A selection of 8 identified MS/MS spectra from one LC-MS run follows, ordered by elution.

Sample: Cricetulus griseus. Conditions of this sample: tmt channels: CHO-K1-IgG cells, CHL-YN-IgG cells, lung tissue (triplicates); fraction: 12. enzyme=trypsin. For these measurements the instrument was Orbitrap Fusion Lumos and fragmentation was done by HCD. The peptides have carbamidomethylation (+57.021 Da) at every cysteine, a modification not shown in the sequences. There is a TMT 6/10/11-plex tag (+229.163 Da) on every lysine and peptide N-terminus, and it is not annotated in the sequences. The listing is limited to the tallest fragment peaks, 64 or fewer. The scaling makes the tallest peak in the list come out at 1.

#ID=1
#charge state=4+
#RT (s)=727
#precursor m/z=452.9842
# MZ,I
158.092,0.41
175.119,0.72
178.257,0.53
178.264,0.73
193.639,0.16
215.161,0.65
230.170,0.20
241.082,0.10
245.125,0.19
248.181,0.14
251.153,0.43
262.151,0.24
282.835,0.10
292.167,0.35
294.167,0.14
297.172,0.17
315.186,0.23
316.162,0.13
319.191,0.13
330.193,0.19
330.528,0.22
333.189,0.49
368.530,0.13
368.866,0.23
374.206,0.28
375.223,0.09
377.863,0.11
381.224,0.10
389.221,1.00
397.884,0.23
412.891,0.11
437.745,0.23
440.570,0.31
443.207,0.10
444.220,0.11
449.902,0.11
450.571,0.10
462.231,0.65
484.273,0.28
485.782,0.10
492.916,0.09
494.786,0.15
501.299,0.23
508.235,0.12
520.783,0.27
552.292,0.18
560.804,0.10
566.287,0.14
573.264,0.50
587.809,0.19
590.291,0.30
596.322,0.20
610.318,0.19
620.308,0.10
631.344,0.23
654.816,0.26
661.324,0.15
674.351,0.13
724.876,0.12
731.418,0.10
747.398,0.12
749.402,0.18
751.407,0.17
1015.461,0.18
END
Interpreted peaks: 175.119 (y1 +R), 262.151 (y2 +S), 333.189 (y3 +A), 462.231 (y4 +E), 590.291 (y5 +Q), 661.324 (y6 +A), 1015.461 (y9 +PPC), 508.235 (y9^2), 654.816 (y11^2 +HR), 193.639 (b1^2 +R), 501.299 (b2 +D), 251.153 (b2^2), 494.786 (b6^2), 330.193 (b6^3), 610.318 (b8^2 +CA), 674.351 (b9^2 +Q), 449.902 (b9^3), 492.916 (b10^3 +E), 158.092 (y1-NH3), 245.125 (y2-NH3), 316.162 (y3-NH3), 444.220 (y4-H2O), 573.264 (y5-NH3), 484.273 (b2-NH3), 389.221 (b4-NH3^2), 437.745 (b5-NH3^2), 485.782 (b6-H2O^2), 566.287 (b7-NH3^2), 294.167 (int. HR), 230.170 (tag ion), 330.528 (b6^3 M+1)
Proposed sequence: RDHRPPCAQEASR
Confidence: 0.99
Elemental formula: C70[13C]4H122N27[15N]O23S
Precursor mass error: +0.8 ppm
Neutral mass: 1807.908 Da
Order not fixed by the main ion series: H3-R4

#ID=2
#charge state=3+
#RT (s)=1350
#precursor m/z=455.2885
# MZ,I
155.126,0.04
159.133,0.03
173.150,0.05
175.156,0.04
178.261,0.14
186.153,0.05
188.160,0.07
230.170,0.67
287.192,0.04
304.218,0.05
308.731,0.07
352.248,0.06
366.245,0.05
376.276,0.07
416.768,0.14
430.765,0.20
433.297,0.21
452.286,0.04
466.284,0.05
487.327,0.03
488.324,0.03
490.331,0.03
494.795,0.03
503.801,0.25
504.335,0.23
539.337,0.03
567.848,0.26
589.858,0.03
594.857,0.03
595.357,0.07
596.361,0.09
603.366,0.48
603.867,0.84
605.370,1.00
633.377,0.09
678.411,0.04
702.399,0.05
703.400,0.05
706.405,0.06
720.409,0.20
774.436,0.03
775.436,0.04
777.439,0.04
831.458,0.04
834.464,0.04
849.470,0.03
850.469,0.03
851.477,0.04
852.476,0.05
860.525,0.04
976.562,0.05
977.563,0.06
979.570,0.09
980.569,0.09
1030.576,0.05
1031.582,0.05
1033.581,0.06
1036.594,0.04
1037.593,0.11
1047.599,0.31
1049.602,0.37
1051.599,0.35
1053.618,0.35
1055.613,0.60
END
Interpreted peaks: 376.276 (y1 +K), 433.297 (y2 +G), 504.335 (y3 +A), 633.377 (y4 +E), 720.409 (y5 +S), 539.337 (y6^2 +K), 287.192 (b1 +G), 366.245 (b3^2 +KS), 860.525 (b4 +E), 430.765 (b4^2), 466.284 (b5^2 +A), 494.795 (b6^2 +G), 702.399 (y5-H2O), 230.170 (tag ion)
Proposed sequence: GKSEAGK
Confidence: 0.90
Elemental formula: C51[13C]12H109N12[15N]3O17
Precursor mass error: -0.2 ppm
Neutral mass: 1362.844 Da
Order not fixed by the main ion series: none

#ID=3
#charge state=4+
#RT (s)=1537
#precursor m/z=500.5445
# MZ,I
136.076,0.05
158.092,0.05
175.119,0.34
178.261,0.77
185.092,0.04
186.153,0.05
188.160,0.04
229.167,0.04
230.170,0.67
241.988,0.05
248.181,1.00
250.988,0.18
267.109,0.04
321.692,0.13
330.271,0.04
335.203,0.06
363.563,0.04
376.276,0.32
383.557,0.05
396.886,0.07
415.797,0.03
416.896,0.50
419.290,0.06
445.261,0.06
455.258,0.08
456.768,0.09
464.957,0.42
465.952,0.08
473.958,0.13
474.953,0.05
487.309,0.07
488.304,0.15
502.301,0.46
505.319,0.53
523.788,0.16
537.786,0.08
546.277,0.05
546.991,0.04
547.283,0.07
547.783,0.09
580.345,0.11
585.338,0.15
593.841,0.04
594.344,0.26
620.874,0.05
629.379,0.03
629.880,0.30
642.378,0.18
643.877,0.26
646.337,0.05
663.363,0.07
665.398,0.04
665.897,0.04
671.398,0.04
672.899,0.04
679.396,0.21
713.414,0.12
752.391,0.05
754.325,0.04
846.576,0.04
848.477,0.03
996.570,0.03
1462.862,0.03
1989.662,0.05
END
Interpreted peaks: 376.276 (y1 +K), 505.319 (y2 +E), 642.378 (y3 +H), 321.692 (y3^2), 713.414 (y4 +A), 996.570 (y7 +PSV), 445.261 (b2 +SQ), 646.337 (b4 +SN), 502.301 (b5^2 +K), 594.344 (b7^2 +PS), 643.877 (b8^2 +V), 679.396 (b9^2 +A), 487.309 (y2-H2O), 585.338 (b7-H2O^2), 230.170 (tag ion)
Proposed sequence: SQSNKPSVAHEK
Confidence: 0.99
Elemental formula: C78[13C]12H150N21[15N]3O26
Precursor mass error: +1.1 ppm
Neutral mass: 1998.149 Da
Order not fixed by the main ion series: S1-Q2, S3-N4, P6-S7

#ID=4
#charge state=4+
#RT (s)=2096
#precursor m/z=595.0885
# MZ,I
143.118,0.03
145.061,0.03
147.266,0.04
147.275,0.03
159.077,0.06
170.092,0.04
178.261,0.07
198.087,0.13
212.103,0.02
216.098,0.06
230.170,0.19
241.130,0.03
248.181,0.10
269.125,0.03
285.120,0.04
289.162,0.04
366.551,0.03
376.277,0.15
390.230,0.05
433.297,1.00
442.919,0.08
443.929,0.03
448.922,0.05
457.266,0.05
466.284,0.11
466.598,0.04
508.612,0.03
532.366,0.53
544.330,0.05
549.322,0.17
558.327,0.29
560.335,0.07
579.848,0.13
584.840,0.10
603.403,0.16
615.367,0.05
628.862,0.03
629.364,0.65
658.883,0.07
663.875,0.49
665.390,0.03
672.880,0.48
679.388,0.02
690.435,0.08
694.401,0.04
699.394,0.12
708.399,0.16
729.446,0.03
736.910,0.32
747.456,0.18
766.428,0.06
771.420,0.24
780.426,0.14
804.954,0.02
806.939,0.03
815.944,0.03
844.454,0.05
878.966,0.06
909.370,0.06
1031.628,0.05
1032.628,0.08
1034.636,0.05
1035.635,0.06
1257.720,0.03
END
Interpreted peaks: 376.277 (y1 +K), 433.297 (y2 +G), 532.366 (y3 +V), 603.403 (y4 +A), 690.435 (y5 +S), 747.456 (y6 +G), 466.284 (b5^2), 558.327 (b7^2 +PS), 1257.720 (b9 +AA), 629.364 (b9^2), 672.880 (b10^2 +S), 708.399 (b11^2 +A), 736.910 (b12^2 +G), 780.426 (b13^2 +S), 815.944 (b14^2 +A), 844.454 (b15^2 +G), 729.446 (y6-H2O), 549.322 (b7-H2O^2), 584.840 (b8-H2O^2), 663.875 (b10-H2O^2), 699.394 (b11-H2O^2), 771.420 (b13-H2O^2), 806.939 (b14-H2O^2), 878.966 (b16-H2O^2), 145.061 (int. GS), 159.077 (int. GT), 198.087 (int. GTG-H2O), 216.098 (int. GTG), 230.170 (tag ion)
Proposed sequence: KEGTGPSAASAGSAGSAVGK
Confidence: 0.99
Elemental formula: C92[13C]12H176N25[15N]3O34
Precursor mass error: +1.3 ppm
Protein: Eukaryotic translation initiation factor 3 subunit H (Eif3h, A0A9J7GKU3)
Neutral mass: 2376.325 Da
Order not fixed by the main ion series: K1-G5, P6-S7

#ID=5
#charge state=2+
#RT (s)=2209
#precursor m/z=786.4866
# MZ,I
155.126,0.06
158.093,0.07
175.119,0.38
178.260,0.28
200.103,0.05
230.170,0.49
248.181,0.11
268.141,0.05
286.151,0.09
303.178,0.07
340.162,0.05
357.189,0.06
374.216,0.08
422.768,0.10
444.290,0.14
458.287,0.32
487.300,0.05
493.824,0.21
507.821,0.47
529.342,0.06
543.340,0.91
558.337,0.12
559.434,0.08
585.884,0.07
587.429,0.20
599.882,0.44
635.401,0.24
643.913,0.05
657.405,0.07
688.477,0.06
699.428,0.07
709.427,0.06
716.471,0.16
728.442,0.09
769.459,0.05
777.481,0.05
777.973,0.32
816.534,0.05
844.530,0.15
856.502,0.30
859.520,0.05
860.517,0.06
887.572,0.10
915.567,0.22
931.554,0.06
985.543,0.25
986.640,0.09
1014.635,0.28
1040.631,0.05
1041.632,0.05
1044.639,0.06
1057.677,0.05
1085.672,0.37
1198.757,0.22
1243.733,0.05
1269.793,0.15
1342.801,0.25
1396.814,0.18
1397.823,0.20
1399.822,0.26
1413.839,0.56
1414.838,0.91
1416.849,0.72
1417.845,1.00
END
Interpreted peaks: 175.119 (y1 +R), 303.178 (y2 +Q), 374.216 (y3 +A), 487.300 (y4 +L), 558.337 (y5 +A), 657.405 (y6 +V), 728.442 (y7 +A), 856.502 (y8 +Q), 985.543 (y9 +E), 587.429 (b1 +K), 716.471 (b2 +E), 844.530 (b3 +Q), 915.567 (b4 +A), 1014.635 (b5 +V), 507.821 (b5^2), 1085.672 (b6 +A), 543.340 (b6^2), 1198.757 (b7 +L), 599.882 (b7^2), 1269.793 (b8 +A), 635.401 (b8^2), 699.428 (b9^2 +Q), 158.093 (y1-NH3), 286.151 (y2-NH3), 357.189 (y3-NH3), 559.434 (a1), 688.477 (a2), 816.534 (a3), 887.572 (a4), 986.640 (a5), 1057.677 (a6), 777.481 (p-H2O^2), 777.973 (p-NH3^2), 200.103 (int. QA), 230.170 (tag ion)
Proposed sequence: KEQAVALAQR
Confidence: 0.99
Elemental formula: C63[13C]8H124N18[15N]2O19
Precursor mass error: +1.6 ppm
Protein: Succinate--CoA ligase [ADP-forming] subunit beta, mitochondrial (Sucla2, A0A3L7GQL3)
Neutral mass: 1570.959 Da
Order not fixed by the main ion series: none

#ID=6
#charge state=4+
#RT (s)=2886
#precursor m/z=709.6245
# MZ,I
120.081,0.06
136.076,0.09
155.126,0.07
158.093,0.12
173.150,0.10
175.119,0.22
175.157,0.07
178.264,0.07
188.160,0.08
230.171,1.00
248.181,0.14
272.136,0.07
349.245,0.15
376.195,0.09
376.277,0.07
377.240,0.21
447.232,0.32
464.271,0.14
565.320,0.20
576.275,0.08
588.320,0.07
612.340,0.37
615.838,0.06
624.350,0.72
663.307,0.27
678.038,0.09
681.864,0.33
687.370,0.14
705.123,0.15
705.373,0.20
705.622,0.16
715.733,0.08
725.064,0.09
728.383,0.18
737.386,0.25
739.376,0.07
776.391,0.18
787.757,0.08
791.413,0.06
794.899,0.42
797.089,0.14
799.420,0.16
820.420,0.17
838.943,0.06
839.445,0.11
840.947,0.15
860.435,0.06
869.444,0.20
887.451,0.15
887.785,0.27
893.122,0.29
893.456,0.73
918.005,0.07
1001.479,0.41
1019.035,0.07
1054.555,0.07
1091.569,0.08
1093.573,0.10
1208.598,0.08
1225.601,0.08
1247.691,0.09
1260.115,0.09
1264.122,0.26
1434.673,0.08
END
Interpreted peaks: 175.119 (y1 +R), 376.195 (y4 +SGG), 447.232 (y5 +A), 576.275 (y6 +E), 663.307 (y7 +S), 776.391 (y8 +L), 1247.691 (y10 +NK), 624.350 (y10^2), 681.864 (y11^2 +D), 739.376 (y12^2 +D), 918.005 (y13^2 +K), 612.340 (y13^3), 1019.035 (y15^2 +SD), 1054.555 (y16^2 +A), 791.413 (y18^3 +TY), 820.420 (y19^3 +S), 377.240 (b1 +F), 464.271 (b2 +S), 565.320 (b3 +T), 728.383 (b4 +Y), 799.420 (b5 +A), 1001.479 (b7 +SD), 737.386 (b9^2 +KD), 794.899 (b10^2 +D), 687.370 (b12^3 +NK), 725.064 (b13^3 +L), 797.089 (b15^3 +SE), 887.785 (b19^3), 158.093 (y1-NH3), 272.136 (y3-NH3), 615.838 (y10-NH3^2), 349.245 (a1), 705.123 (p-H2O^4), 705.373 (p-NH3^4), 588.320 (int. DKD), 120.081 (immonium F), 136.076 (immonium Y), 230.171 (tag ion), 705.622 (p-NH3^4 M+1)
Proposed sequence: FSTYASDKDDNKLSEASGGR
Confidence: 0.99
Elemental formula: C113[13C]12H198N29[15N]3O42
Precursor mass error: +1.2 ppm
Neutral mass: 2834.469 Da
Order not fixed by the main ion series: S6-D7, N11-K12, S17-G19

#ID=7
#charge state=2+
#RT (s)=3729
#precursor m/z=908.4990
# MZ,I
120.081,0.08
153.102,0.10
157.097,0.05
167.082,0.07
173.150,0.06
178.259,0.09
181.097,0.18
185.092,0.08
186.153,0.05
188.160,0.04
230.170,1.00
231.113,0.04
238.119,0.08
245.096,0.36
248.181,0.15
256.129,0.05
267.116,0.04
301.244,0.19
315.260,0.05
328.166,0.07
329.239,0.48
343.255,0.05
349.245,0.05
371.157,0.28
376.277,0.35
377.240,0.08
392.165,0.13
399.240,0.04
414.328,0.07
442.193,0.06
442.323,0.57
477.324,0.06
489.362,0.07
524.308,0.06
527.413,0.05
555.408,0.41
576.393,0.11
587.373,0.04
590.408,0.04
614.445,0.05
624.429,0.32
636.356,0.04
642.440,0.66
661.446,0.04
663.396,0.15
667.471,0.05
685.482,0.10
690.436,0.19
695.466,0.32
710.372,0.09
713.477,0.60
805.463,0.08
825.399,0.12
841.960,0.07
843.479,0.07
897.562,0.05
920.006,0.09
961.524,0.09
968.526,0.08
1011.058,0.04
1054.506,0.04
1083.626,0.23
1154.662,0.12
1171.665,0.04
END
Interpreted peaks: 376.277 (y1 +K), 477.324 (y2 +T), 590.408 (y3 +L), 661.446 (y4 +A), 377.240 (b1 +F), 524.308 (b2 +F), 710.372 (b4 +AD), 825.399 (b5 +D), 1054.506 (b7 +TQ), 349.245 (a1), 120.081 (immonium F), 230.170 (tag ion)
Proposed sequence: FFADDTQTALTK
Confidence: 0.90
Elemental formula: C77[13C]8H132N16[15N]2O25
Precursor mass error: +0.8 ppm
Protein: E3 UFM1-protein ligase 1 (Ufl1, A0A8C2LM00)
Neutral mass: 1814.983 Da
Order not fixed by the main ion series: A3-D4, T6-Q7
Probably mixed in: VIISAPSADAPM[+15.9949]FVM[+15.9949]GVNQDKYDNSLK, charge 4, m/z 908.24; its peaks: 442.323 (b2), 489.362 (y2), 555.408 (b3), 576.393 (y3), 642.440 (b4), 690.436 (y4), 713.477 (b5), 805.463 (y5), 897.562 (b7), 968.526 (y6), 1083.626 (b9), 1154.662 (b10)

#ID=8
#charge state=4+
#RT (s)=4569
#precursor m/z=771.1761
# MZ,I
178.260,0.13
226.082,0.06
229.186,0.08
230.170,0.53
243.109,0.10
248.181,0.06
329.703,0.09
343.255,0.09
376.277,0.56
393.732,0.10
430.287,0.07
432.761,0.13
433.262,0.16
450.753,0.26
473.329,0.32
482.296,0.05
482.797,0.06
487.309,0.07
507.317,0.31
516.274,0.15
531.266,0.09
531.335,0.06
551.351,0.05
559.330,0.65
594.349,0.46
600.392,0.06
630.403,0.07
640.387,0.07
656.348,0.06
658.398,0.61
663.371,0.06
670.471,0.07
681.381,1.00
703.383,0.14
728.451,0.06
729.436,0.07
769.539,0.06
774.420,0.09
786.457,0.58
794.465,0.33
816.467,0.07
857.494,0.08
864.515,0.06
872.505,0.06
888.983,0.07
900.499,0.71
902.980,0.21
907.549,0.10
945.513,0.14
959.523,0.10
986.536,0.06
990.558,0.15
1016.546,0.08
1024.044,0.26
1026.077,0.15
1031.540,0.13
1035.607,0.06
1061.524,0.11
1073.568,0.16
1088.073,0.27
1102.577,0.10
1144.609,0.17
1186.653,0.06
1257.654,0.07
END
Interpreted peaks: 376.277 (y1 +K), 507.317 (y2 +M), 594.349 (y3 +S), 681.381 (y4 +S), 794.465 (y5 +L), 907.549 (y6 +L), 1035.607 (y7 +Q), 990.558 (y13^2), 1026.077 (y14^2 +A), 343.255 (b1 +L), 430.287 (b2 +S), 559.330 (b3 +E), 658.398 (b4 +V), 786.457 (b5 +Q), 900.499 (b6 +N), 1031.540 (b7 +M), 1102.577 (b8 +A), 902.980 (b12^2), 959.523 (b13^2 +L), 1024.044 (b14^2 +E), 1088.073 (b15^2 +Q), 1144.609 (b16^2 +L), 663.371 (y4-H2O), 640.387 (b4-H2O), 531.335 (a3), 630.403 (a4), 872.505 (a6), 243.109 (int. QN), 487.309 (int. EK), 600.392 (int. EKL), 703.383 (int. SEEK), 728.451 (int. KLEQ), 729.436 (int. EEKL), 230.170 (tag ion)
Proposed sequence: LSEVQNMASEEKLEQLLSSMK
Confidence: 0.99
Elemental formula: C124[13C]12H232N29[15N]3O43S2
Precursor mass error: +1.5 ppm
Protein: Isocitrate dehydrogenase [NAD] subunit, mitochondrial (Idh3b, G3H450)
Neutral mass: 3080.675 Da
Order not fixed by the main ion series: S9-K12